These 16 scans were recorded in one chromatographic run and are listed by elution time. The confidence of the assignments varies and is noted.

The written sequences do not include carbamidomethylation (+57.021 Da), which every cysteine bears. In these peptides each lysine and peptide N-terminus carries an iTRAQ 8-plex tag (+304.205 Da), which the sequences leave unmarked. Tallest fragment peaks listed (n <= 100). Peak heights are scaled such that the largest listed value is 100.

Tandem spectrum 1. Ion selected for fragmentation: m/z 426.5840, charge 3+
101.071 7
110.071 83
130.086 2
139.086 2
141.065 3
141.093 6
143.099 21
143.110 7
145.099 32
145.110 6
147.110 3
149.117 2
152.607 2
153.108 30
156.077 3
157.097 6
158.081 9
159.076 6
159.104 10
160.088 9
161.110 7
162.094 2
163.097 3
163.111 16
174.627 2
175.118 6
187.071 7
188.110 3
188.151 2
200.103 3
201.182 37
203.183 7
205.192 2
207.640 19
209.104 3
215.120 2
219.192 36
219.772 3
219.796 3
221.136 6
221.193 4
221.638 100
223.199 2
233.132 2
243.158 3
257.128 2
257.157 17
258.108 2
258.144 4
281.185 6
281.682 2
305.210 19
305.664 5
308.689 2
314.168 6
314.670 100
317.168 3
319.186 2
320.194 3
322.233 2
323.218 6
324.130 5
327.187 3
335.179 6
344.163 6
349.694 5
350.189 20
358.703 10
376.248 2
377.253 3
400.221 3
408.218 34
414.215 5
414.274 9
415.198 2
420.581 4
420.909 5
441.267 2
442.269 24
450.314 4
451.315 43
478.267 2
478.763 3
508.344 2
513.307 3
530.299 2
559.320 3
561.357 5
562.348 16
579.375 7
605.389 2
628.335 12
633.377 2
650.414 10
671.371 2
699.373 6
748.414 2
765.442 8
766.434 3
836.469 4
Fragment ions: -
Rank 1: unknown
Observed mass: 1276.730 Da

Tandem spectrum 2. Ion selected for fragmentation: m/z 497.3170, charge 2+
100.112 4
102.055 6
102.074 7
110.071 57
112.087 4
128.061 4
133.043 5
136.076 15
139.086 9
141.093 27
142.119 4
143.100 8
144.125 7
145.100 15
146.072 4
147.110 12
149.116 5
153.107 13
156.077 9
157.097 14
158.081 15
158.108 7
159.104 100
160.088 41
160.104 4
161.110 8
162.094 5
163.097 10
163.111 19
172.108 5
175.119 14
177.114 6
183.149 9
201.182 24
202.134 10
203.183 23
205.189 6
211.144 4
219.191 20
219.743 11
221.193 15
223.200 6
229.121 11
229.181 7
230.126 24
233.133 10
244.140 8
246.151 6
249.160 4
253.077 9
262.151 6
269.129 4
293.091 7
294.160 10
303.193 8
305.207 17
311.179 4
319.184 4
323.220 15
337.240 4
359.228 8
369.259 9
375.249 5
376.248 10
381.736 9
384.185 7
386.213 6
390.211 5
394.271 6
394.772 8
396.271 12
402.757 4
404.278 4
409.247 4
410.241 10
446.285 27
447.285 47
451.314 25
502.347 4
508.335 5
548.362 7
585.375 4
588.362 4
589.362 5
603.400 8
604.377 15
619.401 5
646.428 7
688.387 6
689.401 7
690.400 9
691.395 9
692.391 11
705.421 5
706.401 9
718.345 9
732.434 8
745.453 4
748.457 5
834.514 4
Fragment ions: -
Rank 1: no confident match
Observed mass: 992.619 Da

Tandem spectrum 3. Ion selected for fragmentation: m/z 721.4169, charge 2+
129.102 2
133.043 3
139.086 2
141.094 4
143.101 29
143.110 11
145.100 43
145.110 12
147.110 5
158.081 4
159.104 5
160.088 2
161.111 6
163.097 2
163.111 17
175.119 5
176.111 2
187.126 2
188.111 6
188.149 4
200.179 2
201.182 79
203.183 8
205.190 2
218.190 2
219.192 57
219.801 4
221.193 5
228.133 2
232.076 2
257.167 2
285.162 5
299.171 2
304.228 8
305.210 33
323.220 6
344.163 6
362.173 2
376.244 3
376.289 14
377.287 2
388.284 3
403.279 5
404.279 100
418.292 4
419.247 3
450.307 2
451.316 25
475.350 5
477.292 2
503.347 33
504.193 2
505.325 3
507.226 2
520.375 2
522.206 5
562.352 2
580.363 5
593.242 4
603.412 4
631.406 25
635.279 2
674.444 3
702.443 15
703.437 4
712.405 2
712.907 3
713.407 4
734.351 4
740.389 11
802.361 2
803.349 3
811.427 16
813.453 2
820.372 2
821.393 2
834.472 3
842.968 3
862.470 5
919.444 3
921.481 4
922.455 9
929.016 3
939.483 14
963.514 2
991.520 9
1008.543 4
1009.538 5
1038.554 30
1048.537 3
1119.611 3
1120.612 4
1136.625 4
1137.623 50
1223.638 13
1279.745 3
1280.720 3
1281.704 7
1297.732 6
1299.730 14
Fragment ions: [(133.043, "C(cam) immonium"), (299.171, "internal VQA"), (305.210, "whole tag"), (376.289, "a1"), (404.279, "b1"), (451.316, "y1"), (475.350, "a2"), (503.347, "b2"), (562.352, "y2-H2O"), (580.363, "y2"), (603.412, "a3"), (631.406, "b3"), (674.444, "a4"), (702.443, "b4"), (712.405, "prec-H2O²⁺"), (712.907, "prec-NH3²⁺"), (713.407, "prec-NH3²⁺ 13C"), (740.389, "y3"), (811.427, "y4"), (862.470, "b5"), (921.481, "y5-H2O"), (922.455, "y5-NH3"), (939.483, "y5"), (963.514, "a6"), (991.520, "b6"), (1038.554, "y6")]
Rank 1: VVQACEK (good)
Formula: C48[13C]14H108N16[15N]2O18S
Calculated mass: 1440.8220 Da
Cleavages seen: 6 of 6
Source protein: Coatomer subunit alpha (C7M84_017565, A0A3R7NR42)
Residues: 1342-1348
Protein's organism: Penaeus vannamei
Observed mass: 1440.819 Da
Order not fixed by the main ion series: none

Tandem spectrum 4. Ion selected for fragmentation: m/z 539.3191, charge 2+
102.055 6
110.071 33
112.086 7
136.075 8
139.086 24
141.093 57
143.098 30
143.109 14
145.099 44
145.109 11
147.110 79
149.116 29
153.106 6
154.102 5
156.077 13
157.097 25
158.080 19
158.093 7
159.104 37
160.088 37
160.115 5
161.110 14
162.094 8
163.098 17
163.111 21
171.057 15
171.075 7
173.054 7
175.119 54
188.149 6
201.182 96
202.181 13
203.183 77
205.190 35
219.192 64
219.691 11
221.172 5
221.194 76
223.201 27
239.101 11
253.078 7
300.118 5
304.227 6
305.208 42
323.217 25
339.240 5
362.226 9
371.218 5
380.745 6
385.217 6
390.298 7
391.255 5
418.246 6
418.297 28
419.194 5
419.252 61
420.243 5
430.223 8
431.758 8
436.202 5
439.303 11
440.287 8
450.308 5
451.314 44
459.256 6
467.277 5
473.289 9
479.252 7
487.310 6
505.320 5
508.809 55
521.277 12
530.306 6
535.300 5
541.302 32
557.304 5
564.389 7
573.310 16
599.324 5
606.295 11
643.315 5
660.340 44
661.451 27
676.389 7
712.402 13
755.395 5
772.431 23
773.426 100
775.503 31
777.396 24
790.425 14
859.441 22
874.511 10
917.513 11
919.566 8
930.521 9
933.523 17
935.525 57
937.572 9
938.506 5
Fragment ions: [(112.086, "R-NH3 immonium"), (158.093, "y1-NH3"), (175.119, "y1"), (385.217, "y3-NH3"), (390.298, "a1"), (418.297, "b1"), (487.310, "b2-H2O"), (505.320, "b2"), (530.306, "prec-H2O²⁺"), (573.310, "y5"), (643.315, "y6-NH3"), (660.340, "y6"), (676.389, "b4"), (772.431, "b5-H2O"), (790.425, "b5")]
Rank 1: LSGNNLR (tentative)
Observed mass: 1076.624 Da

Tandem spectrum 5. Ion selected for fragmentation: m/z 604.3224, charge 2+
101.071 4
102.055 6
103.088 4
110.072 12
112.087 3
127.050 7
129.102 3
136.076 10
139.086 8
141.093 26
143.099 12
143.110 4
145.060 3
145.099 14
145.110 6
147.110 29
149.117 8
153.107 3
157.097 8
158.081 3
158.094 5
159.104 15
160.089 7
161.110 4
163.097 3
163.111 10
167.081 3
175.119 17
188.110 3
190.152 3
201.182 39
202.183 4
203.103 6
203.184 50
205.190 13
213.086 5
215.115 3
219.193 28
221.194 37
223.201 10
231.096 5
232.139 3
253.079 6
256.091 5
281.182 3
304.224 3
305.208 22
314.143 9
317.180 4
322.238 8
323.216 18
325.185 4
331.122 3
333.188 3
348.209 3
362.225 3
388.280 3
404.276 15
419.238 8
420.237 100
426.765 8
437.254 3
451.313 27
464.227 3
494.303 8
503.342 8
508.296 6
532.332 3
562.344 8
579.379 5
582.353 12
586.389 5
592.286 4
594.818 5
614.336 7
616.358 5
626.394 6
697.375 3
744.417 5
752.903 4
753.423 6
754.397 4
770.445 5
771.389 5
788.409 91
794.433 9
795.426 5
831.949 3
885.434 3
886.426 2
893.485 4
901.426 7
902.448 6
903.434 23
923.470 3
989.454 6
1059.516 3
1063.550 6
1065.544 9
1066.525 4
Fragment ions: [(101.071, "Q immonium"), (112.087, "R-NH3 immonium"), (158.094, "y1-NH3"), (175.119, "y1"), (215.115, "y2-NH3"), (232.139, "y2"), (325.185, "internal PVQ"), (333.188, "y3"), (420.237, "b1"), (464.227, "y4"), (592.286, "y5"), (616.358, "b3"), (744.417, "b4"), (788.409, "y7")]
Rank 1: DPVQMTGR (fair)
Observed mass: 1206.630 Da

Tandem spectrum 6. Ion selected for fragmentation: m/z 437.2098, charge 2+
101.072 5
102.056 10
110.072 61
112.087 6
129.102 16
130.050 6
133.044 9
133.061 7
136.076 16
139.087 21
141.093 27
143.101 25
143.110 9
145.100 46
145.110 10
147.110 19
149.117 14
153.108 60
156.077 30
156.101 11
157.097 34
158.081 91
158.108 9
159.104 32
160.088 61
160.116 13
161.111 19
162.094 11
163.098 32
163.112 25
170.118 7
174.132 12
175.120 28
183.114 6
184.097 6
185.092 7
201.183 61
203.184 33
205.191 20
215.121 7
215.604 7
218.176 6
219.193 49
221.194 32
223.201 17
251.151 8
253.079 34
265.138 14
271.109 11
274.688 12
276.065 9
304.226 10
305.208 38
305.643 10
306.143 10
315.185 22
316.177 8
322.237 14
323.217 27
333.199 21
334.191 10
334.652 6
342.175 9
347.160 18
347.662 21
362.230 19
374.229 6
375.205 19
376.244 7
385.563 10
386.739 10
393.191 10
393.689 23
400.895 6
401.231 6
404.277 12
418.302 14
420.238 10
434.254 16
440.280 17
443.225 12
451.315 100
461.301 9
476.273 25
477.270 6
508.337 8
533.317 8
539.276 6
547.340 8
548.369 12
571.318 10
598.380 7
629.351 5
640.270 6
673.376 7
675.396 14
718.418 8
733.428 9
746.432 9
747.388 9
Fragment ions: -
Rank 1: unassigned
Observed mass: 872.405 Da

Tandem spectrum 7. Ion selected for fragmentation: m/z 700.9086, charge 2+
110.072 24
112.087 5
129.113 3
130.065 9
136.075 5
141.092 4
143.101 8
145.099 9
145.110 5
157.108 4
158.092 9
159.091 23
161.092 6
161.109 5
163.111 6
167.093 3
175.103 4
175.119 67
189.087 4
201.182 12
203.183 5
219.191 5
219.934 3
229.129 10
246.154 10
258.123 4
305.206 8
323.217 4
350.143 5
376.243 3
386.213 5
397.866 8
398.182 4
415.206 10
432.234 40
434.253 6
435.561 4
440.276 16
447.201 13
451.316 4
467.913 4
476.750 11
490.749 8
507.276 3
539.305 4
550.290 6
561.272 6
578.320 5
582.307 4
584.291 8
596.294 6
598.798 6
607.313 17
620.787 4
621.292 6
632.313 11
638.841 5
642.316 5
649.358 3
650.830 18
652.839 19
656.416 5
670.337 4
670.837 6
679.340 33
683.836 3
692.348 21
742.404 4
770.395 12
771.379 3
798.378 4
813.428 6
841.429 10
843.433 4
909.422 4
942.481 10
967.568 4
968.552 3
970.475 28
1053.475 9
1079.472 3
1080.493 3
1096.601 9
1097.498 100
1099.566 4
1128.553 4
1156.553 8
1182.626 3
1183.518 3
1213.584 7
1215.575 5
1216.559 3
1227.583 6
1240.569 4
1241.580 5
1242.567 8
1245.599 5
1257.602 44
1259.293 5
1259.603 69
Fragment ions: -
Rank 1: unknown
Observed mass: 1399.803 Da

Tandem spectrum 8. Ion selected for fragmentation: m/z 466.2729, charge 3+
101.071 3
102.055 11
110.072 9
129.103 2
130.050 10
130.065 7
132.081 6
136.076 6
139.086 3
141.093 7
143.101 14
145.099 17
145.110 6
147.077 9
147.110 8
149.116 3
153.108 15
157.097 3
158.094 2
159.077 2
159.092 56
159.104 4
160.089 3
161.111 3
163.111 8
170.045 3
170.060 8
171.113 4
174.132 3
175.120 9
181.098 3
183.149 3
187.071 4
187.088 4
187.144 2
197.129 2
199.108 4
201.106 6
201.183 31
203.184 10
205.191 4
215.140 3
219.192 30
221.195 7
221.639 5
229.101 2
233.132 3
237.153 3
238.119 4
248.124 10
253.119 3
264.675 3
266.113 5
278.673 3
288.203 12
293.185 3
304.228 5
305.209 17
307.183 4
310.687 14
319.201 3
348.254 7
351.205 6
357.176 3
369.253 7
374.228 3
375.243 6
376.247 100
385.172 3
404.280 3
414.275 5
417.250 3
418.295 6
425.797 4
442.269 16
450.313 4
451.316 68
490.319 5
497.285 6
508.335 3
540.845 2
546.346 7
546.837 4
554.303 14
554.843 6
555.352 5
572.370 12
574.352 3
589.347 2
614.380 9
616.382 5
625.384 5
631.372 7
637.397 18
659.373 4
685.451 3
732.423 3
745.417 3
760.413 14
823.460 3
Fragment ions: [(102.055, "E immonium"), (159.092, "W immonium"), (310.687, "y2-NH3²⁺"), (319.201, "y2²⁺"), (348.254, "a1"), (376.247, "b1"), (385.172, "internal PTGE"), (451.316, "y1"), (546.346, "a3"), (574.352, "b3"), (631.372, "b4"), (637.397, "y2"), (732.423, "a5"), (760.413, "b5"), (823.460, "y4")]
Rank 1: APTGEWK (tentative)
Observed mass: 1395.797 Da

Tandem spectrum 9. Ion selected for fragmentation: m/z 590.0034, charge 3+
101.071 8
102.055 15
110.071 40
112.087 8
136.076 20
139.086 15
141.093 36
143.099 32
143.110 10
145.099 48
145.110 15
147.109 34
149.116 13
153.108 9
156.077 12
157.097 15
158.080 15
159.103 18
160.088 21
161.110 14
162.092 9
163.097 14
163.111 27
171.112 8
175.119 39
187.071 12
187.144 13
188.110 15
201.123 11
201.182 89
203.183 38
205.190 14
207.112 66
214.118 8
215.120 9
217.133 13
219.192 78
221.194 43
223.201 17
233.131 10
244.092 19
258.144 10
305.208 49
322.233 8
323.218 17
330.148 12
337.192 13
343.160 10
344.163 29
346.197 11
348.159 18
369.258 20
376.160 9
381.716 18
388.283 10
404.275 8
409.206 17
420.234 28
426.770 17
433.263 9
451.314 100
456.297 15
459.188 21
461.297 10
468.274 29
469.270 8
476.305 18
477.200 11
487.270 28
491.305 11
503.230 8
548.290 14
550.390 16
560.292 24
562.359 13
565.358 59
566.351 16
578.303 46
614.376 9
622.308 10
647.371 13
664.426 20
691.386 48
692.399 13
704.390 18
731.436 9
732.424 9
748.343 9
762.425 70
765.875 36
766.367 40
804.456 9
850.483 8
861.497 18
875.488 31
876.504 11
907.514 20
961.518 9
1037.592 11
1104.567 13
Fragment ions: [(102.055, "E immonium"), (214.118, "internal VGG"), (244.092, "internal GGE"), (305.208, "whole tag"), (343.160, "internal EVN"), (420.234, "b1"), (451.314, "y1"), (560.292, "b3-H2O"), (565.358, "y2"), (578.303, "b3"), (664.426, "y3"), (691.386, "b4"), (762.425, "b5"), (850.483, "y5"), (861.497, "b6"), (907.514, "y6"), (1104.567, "b9")]
Rank 1: DGTIAVGGEVNK (firm)
Formula: C62[13C]14H130N20[15N]2O25
Calculated mass: 1766.9988 Da
Cleavages seen: 9 of 11
Source protein: Aldehyde dehydrogenase family 3 member B1 (C7M84_011378, A0A3R7Q7A4)
Residues: 297-308
Protein's organism: Penaeus vannamei
Observed mass: 1766.988 Da
Order not fixed by the main ion series: G2-T3, G8-E9

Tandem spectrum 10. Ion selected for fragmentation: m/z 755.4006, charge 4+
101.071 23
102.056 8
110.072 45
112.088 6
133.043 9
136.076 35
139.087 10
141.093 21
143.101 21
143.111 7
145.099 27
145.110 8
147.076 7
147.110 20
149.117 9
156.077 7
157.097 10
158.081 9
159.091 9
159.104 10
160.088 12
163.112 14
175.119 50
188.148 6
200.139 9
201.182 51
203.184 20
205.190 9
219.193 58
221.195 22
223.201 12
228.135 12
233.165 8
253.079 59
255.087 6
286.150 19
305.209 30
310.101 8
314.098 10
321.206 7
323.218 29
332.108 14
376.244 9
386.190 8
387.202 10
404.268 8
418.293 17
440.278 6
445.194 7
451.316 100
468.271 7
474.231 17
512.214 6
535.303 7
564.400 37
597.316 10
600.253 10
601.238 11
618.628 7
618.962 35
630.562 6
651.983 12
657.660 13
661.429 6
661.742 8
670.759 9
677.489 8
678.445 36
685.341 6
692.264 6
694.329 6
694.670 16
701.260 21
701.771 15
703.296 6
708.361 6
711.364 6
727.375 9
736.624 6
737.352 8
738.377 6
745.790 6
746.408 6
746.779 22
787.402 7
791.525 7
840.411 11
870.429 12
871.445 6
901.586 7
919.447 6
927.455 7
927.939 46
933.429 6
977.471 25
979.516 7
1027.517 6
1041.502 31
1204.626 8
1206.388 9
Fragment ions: -
Rank 1: none found
Observed mass: 3017.573 Da

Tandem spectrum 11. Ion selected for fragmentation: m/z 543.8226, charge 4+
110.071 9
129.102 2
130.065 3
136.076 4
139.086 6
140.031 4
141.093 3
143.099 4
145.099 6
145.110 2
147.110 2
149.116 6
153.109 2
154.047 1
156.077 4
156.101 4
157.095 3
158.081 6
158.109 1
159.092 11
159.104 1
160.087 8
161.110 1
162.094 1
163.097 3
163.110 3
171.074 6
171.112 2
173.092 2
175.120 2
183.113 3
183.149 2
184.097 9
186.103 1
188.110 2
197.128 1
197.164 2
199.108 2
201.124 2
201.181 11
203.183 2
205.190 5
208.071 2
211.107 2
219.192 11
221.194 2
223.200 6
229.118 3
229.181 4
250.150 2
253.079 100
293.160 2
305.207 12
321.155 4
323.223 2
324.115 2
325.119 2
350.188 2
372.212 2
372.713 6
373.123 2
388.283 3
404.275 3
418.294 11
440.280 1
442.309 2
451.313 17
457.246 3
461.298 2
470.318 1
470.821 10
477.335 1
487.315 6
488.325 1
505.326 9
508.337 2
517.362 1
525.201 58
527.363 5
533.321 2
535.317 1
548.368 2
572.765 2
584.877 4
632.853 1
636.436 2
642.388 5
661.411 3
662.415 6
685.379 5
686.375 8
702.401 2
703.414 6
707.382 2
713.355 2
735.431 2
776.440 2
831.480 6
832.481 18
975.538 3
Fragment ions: [(159.092, "W immonium"), (418.294, "b1"), (442.309, "y2²⁺"), (451.313, "y1"), (470.821, "y3²⁺"), (477.335, "a2"), (487.315, "b2-H2O"), (505.326, "b2"), (527.363, "y4²⁺"), (584.877, "y5²⁺"), (642.388, "y6²⁺"), (735.431, "y7²⁺")]
Rank 1: LSPTWDDLGKK (firm)
Formula: C78[13C]21H162N23[15N]3O27
Calculated mass: 2171.2718 Da
Cleavages seen: 9 of 10
Source protein: Protein disulfide isomerase 1 (C7M84_020928, A0A3R7QZU0)
Residues: 57-67
Protein's organism: Penaeus vannamei
Observed mass: 2171.261 Da
Order not fixed by the main ion series: P3-T4

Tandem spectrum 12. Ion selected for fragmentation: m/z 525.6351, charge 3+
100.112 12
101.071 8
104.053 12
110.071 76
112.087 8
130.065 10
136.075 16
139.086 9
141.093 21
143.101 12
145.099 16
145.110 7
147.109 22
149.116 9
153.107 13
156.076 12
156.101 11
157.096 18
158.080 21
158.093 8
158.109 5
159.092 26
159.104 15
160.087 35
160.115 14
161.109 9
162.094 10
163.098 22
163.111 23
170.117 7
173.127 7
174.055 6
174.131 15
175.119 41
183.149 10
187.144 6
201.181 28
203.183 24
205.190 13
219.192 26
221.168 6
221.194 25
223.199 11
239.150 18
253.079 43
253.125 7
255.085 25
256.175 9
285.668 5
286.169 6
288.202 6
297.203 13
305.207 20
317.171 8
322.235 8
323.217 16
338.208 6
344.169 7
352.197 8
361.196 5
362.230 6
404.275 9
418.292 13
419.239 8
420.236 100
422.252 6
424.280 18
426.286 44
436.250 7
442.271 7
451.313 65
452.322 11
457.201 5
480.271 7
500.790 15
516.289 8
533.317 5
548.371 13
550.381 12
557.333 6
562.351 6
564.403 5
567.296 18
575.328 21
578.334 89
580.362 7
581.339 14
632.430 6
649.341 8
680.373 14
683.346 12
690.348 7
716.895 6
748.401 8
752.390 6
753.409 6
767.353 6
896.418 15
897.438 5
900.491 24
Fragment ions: [(112.087, "R-NH3 immonium"), (158.093, "y1-NH3"), (159.092, "W immonium"), (175.119, "y1"), (338.208, "b3²⁺"), (344.169, "y2-NH3"), (361.196, "y2"), (420.236, "b1"), (500.790, "b6²⁺"), (557.333, "b7²⁺"), (575.328, "y4"), (578.334, "y9²⁺"), (690.348, "y5"), (900.491, "y7")]
Rank 1: DVRPIDITWR (good)
Formula: C64[13C]7H115N20[15N]O19
Calculated mass: 1573.8883 Da
Cleavages seen: 7 of 9
Observed mass: 1573.883 Da
Order not fixed by the main ion series: V2-R3, P4-I5

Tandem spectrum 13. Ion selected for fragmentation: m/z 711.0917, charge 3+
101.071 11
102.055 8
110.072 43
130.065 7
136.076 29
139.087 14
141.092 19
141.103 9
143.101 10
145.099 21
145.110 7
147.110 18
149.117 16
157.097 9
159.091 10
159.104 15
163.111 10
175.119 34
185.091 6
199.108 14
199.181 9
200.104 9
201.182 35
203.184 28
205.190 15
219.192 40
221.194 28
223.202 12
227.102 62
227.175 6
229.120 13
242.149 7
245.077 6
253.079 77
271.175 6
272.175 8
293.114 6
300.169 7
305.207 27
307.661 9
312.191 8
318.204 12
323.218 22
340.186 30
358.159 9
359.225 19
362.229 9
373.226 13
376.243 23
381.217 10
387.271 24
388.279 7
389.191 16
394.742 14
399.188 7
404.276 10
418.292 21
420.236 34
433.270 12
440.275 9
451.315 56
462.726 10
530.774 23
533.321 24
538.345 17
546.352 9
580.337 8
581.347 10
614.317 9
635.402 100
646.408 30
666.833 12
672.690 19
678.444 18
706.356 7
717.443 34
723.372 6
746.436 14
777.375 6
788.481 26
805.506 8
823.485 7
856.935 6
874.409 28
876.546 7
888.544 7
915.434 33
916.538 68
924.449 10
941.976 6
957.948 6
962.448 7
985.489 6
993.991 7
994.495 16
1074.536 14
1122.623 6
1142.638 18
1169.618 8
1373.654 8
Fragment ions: [(101.071, "Q immonium"), (102.055, "E immonium"), (318.204, "y3²⁺"), (340.186, "internal PEI"), (373.226, "y4-H2O²⁺"), (420.236, "b1"), (451.315, "y1"), (533.321, "b2"), (538.345, "y2"), (635.402, "y3"), (646.408, "b3"), (717.443, "b4"), (746.436, "y4-NH3"), (788.481, "b5"), (876.546, "y5"), (888.544, "a6"), (916.538, "b6"), (1142.638, "b8")]
Rank 1: DIIAAQPEILQPSK (firm)
Formula: C82[13C]14H163N23[15N]2O28
Calculated mass: 2130.2510 Da
Cleavages seen: 11 of 13
Source protein: Polysialoglycoprotein (C7M84_013889, A0A423SUV4)
Residues: 128-141
Protein's organism: Penaeus vannamei
Observed mass: 2130.253 Da
Order not fixed by the main ion series: P7-E8, L10-Q11

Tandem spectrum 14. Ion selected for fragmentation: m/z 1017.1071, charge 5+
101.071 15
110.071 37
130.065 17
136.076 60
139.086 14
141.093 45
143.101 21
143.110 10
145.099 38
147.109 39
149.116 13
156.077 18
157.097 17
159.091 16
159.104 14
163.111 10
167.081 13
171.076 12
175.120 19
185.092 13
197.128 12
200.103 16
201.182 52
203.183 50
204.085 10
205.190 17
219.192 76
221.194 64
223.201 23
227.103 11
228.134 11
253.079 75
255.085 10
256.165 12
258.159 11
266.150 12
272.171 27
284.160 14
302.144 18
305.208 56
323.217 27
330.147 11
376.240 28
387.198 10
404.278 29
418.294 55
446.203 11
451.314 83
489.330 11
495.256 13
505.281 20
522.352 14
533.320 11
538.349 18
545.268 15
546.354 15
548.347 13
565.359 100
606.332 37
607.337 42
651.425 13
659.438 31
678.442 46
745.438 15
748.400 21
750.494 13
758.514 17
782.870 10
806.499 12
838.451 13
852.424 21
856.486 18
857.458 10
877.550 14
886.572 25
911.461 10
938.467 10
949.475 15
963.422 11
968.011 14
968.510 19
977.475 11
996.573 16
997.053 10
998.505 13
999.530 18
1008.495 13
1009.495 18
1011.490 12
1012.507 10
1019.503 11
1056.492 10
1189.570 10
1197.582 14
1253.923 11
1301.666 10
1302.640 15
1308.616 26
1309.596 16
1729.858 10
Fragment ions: [(101.071, "Q immonium"), (110.071, "H immonium"), (136.076, "Y immonium"), (266.150, "internal PSV-H2O"), (284.160, "internal PSV"), (418.294, "b1"), (451.314, "y1"), (489.330, "b2"), (546.354, "b3"), (565.359, "y2"), (659.438, "b4"), (678.442, "y3"), (758.514, "b5"), (806.499, "y4"), (877.550, "y5"), (886.572, "b6"), (1197.582, "b19²⁺")]
Rank 1: LAGIVQPNDEQCHLDDQGVYNDFDKYDYPSVAQINK (good)
Formula: C203[13C]21H342N57[15N]3O72S
Calculated mass: 5080.5281 Da
Cleavages seen: 12 of 35
Observed mass: 5080.499 Da
Order not fixed by the main ion series: P7-V19, Y20-V31

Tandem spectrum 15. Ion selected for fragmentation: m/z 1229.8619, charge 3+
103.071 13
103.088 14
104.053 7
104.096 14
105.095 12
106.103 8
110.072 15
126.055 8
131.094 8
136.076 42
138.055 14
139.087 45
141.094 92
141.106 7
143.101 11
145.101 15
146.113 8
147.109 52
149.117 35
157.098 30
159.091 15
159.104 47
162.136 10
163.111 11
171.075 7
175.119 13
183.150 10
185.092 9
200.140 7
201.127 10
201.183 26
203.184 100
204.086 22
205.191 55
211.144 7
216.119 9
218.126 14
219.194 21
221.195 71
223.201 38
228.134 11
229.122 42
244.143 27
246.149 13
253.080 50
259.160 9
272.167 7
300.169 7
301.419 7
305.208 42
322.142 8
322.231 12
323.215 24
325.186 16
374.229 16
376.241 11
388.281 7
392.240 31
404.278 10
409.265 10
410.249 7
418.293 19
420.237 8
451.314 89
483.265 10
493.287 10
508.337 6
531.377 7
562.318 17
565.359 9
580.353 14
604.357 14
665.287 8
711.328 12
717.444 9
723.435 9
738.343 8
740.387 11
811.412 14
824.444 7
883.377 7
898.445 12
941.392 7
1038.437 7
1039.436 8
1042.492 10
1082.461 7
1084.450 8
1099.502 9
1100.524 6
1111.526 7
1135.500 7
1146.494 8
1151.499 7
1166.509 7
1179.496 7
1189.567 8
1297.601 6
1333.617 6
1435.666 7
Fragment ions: -
Rank 1: unassigned
Observed mass: 3686.564 Da

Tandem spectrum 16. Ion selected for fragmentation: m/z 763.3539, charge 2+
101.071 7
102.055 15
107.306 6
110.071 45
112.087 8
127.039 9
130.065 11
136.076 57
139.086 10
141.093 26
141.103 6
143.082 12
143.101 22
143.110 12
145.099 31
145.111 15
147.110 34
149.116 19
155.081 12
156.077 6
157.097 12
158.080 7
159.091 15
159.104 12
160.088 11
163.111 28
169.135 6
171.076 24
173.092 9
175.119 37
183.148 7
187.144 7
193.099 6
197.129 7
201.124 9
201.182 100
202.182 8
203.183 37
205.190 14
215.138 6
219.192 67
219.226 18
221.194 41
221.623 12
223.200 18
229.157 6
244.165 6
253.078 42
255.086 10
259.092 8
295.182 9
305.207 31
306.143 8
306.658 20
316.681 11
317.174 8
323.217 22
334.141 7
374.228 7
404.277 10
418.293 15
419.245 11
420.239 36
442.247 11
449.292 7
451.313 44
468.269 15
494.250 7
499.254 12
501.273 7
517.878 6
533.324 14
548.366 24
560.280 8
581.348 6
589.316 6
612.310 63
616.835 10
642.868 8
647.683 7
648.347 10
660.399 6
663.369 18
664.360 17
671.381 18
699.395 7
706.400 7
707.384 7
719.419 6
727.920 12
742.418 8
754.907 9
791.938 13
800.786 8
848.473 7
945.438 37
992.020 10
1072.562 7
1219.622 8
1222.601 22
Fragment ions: -
Rank 1: no confident match
Observed mass: 1524.693 Da

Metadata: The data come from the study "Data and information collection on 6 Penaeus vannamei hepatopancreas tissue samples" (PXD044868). The sample originates from Penaeus vannamei. Shrimp (Penaeus vannamei) were injected with dsRNA against interferon regulatory factor (PvIRF) or control EGFP dsRNA, then infected with white spot syndrome virus 12 h later. Hepatopancreas was collected 12 h after infection, pooled into three subgroups per group, and profiled by iTRAQ quantitative proteomics. The sample: material: hepatopancreas; treatment: white spot syndrome virus infection; time: 12 h post infection. enzyme=trypsin. Mass spectrometer: Q Exactive HF.